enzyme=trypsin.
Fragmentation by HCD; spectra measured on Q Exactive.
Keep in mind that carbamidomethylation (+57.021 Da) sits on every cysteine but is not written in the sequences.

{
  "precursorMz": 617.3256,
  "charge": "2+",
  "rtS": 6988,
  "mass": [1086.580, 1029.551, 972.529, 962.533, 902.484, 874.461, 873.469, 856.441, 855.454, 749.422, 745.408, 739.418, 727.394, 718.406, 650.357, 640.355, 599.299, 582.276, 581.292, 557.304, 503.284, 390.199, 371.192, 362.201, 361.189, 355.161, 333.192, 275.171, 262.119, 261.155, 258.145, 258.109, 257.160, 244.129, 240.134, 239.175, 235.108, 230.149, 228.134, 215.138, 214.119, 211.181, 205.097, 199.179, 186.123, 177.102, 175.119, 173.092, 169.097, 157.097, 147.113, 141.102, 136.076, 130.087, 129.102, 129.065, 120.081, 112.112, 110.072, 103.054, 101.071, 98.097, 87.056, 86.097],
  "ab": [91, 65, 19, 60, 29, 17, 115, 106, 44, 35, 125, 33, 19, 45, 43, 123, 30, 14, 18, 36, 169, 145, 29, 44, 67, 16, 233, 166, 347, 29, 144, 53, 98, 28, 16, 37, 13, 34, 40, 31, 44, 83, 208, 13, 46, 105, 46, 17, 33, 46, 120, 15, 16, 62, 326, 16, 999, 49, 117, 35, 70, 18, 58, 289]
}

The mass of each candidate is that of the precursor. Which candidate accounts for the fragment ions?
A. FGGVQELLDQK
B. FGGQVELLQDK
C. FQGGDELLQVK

Option A. Matched b and y ions stand at 12 for A, 9 for B and 2 for C.

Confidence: 99%
Fragment ions:
ion	m/z
y1	147.113
y2	275.171
y3	390.199
y4	503.284
y6	745.408
y7	873.469
y8	972.529
y9	1029.551
y10	1086.580
b2	205.097
b3	262.119
b4	361.189
y1-H2O	129.102
y1-NH3	130.087
y2-H2O	257.160
y2-NH3	258.145
y6-H2O	727.394
y7-H2O	855.454
y7-NH3	856.441
a2	177.102
a4	333.192
int(GV)	157.097
int(GGV)	214.119
int(VQ)	228.134
int(QE)	258.109
int(QEL)	371.192
Imm-L/I	86.097
Imm-Q	101.071
Imm-F	120.081